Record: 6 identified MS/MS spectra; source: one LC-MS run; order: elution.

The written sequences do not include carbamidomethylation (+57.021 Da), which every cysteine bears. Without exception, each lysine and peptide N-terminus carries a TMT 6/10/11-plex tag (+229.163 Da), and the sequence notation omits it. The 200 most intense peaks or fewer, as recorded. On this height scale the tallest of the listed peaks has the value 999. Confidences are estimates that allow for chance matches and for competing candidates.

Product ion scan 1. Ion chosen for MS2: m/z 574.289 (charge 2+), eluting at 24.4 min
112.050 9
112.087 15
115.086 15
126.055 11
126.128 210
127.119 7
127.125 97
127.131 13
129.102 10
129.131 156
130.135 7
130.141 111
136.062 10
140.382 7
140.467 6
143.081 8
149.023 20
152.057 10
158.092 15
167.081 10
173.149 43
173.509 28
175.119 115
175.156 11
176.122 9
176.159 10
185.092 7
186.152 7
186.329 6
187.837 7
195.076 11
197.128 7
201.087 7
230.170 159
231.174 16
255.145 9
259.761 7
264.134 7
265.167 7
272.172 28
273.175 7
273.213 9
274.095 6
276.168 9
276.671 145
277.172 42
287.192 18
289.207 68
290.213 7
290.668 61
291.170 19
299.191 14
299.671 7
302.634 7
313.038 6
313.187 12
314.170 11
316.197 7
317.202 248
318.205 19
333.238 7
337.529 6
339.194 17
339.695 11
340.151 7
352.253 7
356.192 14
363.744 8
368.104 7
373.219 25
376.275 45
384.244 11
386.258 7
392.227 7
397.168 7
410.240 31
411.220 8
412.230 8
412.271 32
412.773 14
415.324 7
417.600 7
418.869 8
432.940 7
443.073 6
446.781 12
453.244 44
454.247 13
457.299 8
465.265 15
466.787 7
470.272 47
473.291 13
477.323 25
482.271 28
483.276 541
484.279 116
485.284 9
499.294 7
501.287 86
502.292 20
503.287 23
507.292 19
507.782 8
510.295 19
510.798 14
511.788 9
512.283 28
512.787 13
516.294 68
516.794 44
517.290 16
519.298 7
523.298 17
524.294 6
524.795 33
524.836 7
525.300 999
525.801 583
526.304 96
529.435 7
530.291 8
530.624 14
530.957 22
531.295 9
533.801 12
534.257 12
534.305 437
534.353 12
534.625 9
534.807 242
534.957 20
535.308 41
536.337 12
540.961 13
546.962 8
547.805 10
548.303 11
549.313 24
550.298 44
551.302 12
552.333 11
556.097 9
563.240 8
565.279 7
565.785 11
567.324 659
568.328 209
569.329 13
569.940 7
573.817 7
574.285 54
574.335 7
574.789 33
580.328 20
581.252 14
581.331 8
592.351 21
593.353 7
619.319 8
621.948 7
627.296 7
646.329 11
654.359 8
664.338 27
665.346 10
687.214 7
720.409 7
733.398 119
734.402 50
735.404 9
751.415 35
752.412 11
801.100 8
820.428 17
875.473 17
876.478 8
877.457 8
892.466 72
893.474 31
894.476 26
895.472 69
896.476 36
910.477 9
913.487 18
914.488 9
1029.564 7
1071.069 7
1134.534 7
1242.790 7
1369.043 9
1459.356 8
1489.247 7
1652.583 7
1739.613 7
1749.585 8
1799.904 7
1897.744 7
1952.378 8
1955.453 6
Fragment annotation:
175.119  y1
276.168  y2
373.219  y3
470.272  y4
567.324  y5
317.202  b1
581.252  b3
158.092  y1-NH3
356.192  y3-NH3
453.244  y4-NH3
549.313  y5-H2O
550.298  y5-NH3
733.398  y7-H3PO4
483.276  b3-H3PO4
563.240  b3-H2O
580.328  b4-H3PO4
875.473  b7-H3PO4
289.207  a1
386.258  a2
525.300  prec-H3PO4 2+
565.279  prec-H2O 2+
574.285  prec 2+
112.087  imm(R-NH3)
230.170  intact tag
126.128  reporter
127.119  reporter
127.125  reporter
127.131  reporter
129.131  reporter
130.135  reporter
130.141  reporter
176.122  y1 M+1
231.174  intact tag M+1
290.213  a1 M+1
318.205  b1 M+1
454.247  y4-NH3 M+1
484.279  b3-H3PO4 M+1
485.284  b3-H3PO4 M+2
525.801  prec-H3PO4 2+ M+1
526.304  prec-H3PO4 2+ M+2
551.302  y5-NH3 M+1
568.328  y5 M+1
569.329  y5 M+2
574.789  prec 2+ M+1
581.331  b4-H3PO4 M+1
734.402  y7-H3PO4 M+1
735.404  y7-H3PO4 M+2
876.478  b7-H3PO4 M+1
First choice: SPS[Phospho]PPPTR (prob. 95%)

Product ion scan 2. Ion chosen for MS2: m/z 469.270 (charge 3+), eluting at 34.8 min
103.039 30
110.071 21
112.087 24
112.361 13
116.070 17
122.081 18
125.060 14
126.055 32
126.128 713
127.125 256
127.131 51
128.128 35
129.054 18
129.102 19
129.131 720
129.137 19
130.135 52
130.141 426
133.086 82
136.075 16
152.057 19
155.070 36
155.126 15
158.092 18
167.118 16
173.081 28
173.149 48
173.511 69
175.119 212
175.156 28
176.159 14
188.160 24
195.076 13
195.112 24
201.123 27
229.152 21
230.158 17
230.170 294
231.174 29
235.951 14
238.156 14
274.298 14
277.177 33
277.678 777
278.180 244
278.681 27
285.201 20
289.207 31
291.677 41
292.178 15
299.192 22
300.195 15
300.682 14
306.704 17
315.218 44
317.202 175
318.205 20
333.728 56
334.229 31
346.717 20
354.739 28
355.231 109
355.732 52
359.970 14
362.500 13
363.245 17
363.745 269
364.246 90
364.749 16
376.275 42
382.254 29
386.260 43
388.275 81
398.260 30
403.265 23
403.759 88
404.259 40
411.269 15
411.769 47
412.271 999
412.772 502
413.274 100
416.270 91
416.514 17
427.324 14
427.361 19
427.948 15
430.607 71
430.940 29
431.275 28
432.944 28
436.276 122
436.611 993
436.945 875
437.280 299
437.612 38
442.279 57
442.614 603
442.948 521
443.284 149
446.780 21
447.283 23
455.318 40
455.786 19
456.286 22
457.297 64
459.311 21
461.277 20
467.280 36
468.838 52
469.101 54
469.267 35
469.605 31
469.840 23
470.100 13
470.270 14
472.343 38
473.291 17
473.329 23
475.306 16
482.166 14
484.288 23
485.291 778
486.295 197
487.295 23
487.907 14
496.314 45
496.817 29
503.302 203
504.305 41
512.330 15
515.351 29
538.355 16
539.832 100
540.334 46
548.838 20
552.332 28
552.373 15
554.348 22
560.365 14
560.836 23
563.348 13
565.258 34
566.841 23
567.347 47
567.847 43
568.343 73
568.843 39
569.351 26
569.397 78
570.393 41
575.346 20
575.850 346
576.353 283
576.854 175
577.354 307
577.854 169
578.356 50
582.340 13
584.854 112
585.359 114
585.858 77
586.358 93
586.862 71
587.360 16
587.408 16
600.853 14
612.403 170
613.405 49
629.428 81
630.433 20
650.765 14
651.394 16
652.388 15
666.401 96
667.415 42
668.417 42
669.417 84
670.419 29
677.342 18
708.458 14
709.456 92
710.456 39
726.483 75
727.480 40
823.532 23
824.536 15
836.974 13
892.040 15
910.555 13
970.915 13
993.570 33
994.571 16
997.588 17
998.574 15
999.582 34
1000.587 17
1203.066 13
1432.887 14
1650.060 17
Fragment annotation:
175.119  y1
629.428  y3
315.218  y3 2+
726.483  y4
363.745  y4 2+
823.532  y5
412.271  y5 2+
317.202  b1
416.270  b2
158.092  y1-NH3
515.351  y2-NH3
612.403  y3-NH3
306.704  y3-NH3 2+
709.456  y4-NH3
355.231  y4-NH3 2+
403.759  y5-NH3 2+
446.780  y6-H3PO4 2+
496.314  y7-H3PO4 2+
398.260  b2-H2O
485.291  b3-H3PO4
565.258  b3-H2O
582.340  b4-H3PO4
289.207  a1
388.275  a2
436.611  prec-H3PO4 3+
469.267  prec 3+
167.118  int. PP-CO
195.112  int. PP
427.324  int. PK-CO
455.318  int. PK
552.373  int. PPK
112.087  imm(R-NH3)
230.170  intact tag
126.128  reporter
127.125  reporter
127.131  reporter
128.128  reporter
129.131  reporter
129.137  reporter
130.135  reporter
130.141  reporter
231.174  intact tag M+1
318.205  b1 M+1
355.732  y4-NH3 2+ M+1
364.246  y4 2+ M+1
364.749  y4 2+ M+2
404.259  y5-NH3 2+ M+1
412.772  y5 2+ M+1
413.274  y5 2+ M+2
436.945  prec-H3PO4 3+ M+1
437.280  prec-H3PO4 3+ M+2
437.612  prec-H3PO4 3+ M+3
447.283  y6-H3PO4 2+ M+1
469.605  prec 3+ M+1
486.295  b3-H3PO4 M+1
487.295  b3-H3PO4 M+2
496.817  y7-H3PO4 2+ M+1
613.405  y3-NH3 M+1
630.433  y3 M+1
710.456  y4-NH3 M+1
727.480  y4 M+1
824.536  y5 M+1
First choice: SVS[Phospho]PPPKR (prob. 99%)

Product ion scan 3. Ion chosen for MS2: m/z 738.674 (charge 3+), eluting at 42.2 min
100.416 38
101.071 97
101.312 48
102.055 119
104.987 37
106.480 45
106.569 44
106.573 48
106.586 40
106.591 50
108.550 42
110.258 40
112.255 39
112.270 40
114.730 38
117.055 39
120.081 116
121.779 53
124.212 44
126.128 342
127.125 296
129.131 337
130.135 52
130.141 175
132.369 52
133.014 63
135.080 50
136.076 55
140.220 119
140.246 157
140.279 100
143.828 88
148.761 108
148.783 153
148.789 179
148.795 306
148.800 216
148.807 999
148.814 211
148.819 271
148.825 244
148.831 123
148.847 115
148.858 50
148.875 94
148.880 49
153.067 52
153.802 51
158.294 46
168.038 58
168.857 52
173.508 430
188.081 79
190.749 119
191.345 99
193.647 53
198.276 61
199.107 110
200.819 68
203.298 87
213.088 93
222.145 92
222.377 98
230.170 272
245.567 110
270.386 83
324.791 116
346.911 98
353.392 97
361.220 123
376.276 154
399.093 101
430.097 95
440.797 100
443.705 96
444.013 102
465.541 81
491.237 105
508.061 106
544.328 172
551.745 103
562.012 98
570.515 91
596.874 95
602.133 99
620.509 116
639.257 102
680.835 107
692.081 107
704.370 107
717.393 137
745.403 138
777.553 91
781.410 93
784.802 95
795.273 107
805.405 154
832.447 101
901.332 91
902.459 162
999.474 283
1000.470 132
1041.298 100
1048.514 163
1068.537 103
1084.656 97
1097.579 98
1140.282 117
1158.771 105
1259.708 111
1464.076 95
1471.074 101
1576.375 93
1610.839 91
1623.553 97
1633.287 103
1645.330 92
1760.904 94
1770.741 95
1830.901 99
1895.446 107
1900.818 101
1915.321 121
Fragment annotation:
361.220  y3
704.370  y6
805.405  y7
902.459  y8
544.328  b3
745.403  b6
832.447  b7
1048.514  b9
1068.537  y10-H3PO4
102.055  imm(E)
230.170  intact tag
126.128  reporter
127.125  reporter
129.131  reporter
130.135  reporter
130.141  reporter
First choice: TVNSGGSSEPS[Phospho]PTEVDVSR (prob. 90%)

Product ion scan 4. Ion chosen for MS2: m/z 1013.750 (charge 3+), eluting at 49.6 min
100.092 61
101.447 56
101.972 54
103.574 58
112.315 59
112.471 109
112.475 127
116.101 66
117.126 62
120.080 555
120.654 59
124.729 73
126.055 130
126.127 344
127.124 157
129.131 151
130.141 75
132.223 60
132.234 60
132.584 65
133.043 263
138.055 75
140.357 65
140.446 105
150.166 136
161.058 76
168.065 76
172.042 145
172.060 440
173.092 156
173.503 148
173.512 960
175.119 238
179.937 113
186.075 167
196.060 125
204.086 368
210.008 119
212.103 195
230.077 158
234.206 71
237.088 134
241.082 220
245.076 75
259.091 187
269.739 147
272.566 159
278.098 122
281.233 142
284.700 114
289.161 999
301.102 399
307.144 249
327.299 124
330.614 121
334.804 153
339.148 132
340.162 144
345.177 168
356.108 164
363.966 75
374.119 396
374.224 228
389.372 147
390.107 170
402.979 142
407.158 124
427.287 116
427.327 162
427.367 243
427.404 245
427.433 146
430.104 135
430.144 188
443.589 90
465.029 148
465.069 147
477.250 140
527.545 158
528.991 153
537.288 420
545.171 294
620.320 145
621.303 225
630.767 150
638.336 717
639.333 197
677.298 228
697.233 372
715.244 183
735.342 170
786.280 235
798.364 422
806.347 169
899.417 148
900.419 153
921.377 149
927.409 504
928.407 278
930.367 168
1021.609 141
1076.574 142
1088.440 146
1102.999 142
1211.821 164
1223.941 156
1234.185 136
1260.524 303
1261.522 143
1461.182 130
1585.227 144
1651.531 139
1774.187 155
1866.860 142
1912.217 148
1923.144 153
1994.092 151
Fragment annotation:
175.119  y1
289.161  y2
677.298  y5
806.347  y6
921.377  y7
1260.524  y10
630.767  y10 2+
374.224  b2
537.288  b3
638.336  b4
798.364  b5
927.409  b6
620.320  b4-H2O
899.417  a6
340.162  int. PNQ
390.107  int. CND
120.080  imm(F)
133.043  imm(C(cam))
126.127  reporter
127.124  reporter
129.131  reporter
130.141  reporter
639.333  b4 M+1
900.419  a6 M+1
928.407  b6 M+1
1261.522  y10 M+1
First choice: GSYTCECNDGFTASPNQDECLDNR (prob. 90%)

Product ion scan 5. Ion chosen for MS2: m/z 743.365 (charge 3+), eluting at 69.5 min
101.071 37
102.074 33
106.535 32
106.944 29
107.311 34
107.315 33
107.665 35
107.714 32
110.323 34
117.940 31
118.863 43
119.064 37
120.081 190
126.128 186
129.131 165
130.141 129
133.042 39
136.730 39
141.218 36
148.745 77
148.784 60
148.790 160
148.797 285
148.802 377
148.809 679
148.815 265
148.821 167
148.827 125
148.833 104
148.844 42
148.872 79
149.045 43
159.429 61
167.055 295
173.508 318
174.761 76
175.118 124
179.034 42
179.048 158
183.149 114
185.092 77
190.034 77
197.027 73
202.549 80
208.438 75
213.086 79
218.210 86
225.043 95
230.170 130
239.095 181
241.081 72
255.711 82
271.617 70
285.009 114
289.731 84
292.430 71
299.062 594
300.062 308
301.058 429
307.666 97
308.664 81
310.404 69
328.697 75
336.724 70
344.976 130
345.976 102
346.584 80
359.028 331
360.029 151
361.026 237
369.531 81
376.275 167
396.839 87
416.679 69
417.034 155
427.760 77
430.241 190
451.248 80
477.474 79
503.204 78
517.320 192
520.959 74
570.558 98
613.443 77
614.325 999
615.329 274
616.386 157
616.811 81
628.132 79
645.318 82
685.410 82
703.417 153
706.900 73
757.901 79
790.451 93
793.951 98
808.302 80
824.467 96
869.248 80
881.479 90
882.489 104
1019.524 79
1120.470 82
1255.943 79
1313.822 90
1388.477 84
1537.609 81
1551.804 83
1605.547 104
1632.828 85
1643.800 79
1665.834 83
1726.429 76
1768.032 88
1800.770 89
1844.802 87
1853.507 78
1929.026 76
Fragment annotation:
175.118  y1
430.241  y4
614.325  y6
307.666  y6 2+
824.467  y8
881.479  y9
517.320  b3
616.386  b4
703.417  b5
790.451  b6
685.410  b5-H2O
101.071  imm(Q)
120.081  imm(F)
230.170  intact tag
126.128  reporter
129.131  reporter
130.141  reporter
615.329  y6 M+1
First choice: ISSVSSQFS[Phospho]DGPIPSPSAR (prob. 90%); else ISSVSS[Phospho]QFSDGPIPSPSAR (prob. 5%)

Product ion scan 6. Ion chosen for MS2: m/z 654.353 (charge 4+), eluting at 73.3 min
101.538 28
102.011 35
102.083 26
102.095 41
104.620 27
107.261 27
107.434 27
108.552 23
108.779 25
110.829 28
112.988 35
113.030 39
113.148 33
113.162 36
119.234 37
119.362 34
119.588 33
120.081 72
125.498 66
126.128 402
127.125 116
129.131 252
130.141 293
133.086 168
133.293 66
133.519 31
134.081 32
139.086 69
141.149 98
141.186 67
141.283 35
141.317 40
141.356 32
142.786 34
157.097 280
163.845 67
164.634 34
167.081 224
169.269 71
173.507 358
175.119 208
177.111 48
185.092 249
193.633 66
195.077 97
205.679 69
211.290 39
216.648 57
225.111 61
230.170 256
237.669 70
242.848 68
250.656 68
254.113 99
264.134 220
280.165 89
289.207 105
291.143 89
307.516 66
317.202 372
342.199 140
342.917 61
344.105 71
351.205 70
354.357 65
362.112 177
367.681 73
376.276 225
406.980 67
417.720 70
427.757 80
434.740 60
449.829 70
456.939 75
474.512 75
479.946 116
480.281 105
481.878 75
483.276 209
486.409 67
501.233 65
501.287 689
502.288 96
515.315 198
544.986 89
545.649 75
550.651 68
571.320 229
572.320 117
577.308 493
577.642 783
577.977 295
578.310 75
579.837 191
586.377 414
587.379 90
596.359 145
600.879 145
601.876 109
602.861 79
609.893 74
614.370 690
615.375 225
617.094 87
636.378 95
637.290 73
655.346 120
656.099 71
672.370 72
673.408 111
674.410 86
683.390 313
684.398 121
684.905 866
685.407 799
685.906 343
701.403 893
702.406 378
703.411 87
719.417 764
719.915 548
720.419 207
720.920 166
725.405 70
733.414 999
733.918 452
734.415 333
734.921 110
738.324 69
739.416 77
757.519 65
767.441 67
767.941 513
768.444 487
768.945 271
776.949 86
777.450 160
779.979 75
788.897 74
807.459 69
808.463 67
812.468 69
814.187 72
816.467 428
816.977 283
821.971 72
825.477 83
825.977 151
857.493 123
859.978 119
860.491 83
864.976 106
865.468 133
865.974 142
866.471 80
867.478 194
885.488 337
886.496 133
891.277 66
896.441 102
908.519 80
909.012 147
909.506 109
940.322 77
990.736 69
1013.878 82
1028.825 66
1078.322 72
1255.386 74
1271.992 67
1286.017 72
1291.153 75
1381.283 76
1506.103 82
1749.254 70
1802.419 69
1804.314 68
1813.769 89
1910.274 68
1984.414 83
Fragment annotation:
175.119  y1
571.320  y5
672.370  y6
515.315  y7 2+
579.837  y8 2+
636.378  y9 2+
684.905  y10 2+
456.939  y10 3+
577.308  y13 3+
317.202  b1
501.287  b3
614.370  b4
701.403  b5
885.488  b7
719.417  y11-H3PO4 2+
767.941  y12-H3PO4 2+
816.467  y13-H3PO4 2+
859.978  y14-H3PO4 2+
908.519  y15-H3PO4 2+
483.276  b3-H2O
596.359  b4-H2O
683.390  b5-H2O
867.478  b7-H2O
289.207  a1
586.377  a4
673.408  a5
857.493  a7
157.097  int. PS-CO
167.081  int. PS-H2O
185.092  int. PS
344.105  int. PPS[Phospho]-H2O
362.112  int. PPS[Phospho]
685.407  int. EKTP
230.170  intact tag
126.128  reporter
127.125  reporter
129.131  reporter
130.141  reporter
502.288  b3 M+1
572.320  y5 M+1
577.642  y13 3+ M+1
577.977  y13 3+ M+2
578.310  y13 3+ M+3
587.379  a4 M+1
615.375  b4 M+1
674.410  a5 M+1
684.398  b5-H2O M+1
702.406  b5 M+1
703.411  b5 M+2
719.915  y11-H3PO4 2+ M+1
720.419  y11-H3PO4 2+ M+2
720.920  y11-H3PO4 2+ M+3
768.444  y12-H3PO4 2+ M+1
768.945  y12-H3PO4 2+ M+2
816.977  y13-H3PO4 2+ M+1
860.491  y14-H3PO4 2+ M+1
886.496  b7 M+1
909.012  y15-H3PO4 2+ M+1
909.506  y15-H3PO4 2+ M+2
First choice: SPSLSPSPPS[Phospho]PLEKTPLGER (prob. 99%)

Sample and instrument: Sample source (organism): Homo sapiens. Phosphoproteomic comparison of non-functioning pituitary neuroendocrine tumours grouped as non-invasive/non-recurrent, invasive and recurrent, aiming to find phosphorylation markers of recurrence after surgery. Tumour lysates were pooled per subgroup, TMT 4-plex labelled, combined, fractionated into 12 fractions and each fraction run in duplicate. Recorded for this sample: material: pituitary tumour tissue; clinical group: non-functioning pituitary tumour; extract: TiO2 phosphopeptide enrichment; tmt channels: non-invasive/non-recurrent (126), invasive (127, 129), recurrent (130); fraction: bRPLC fraction 4. The proteins were cleaved with trypsin. Mass spectrometer LTQ Orbitrap, fragmentation HCD.